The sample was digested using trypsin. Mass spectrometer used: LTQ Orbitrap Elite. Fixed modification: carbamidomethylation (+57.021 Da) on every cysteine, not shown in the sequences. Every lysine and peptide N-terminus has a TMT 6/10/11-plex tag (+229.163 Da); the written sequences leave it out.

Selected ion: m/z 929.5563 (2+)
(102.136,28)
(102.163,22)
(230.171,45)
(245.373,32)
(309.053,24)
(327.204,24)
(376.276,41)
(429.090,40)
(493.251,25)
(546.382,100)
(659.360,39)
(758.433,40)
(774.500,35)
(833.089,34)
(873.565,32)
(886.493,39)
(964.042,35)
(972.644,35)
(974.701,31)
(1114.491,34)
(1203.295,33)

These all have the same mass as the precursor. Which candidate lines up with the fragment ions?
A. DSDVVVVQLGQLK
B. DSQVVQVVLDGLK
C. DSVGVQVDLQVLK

DSQVVQVVLDGLK (B). b and y ion matches: 1 for A, 8 for B and 1 for C.

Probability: 99%
Ions assigned:
376.276: y1
546.382: y3
774.500: y5
873.565: y6
972.644: y7
659.360: b4
758.433: b5
886.493: b6
327.204: QVV internal
230.171: whole tag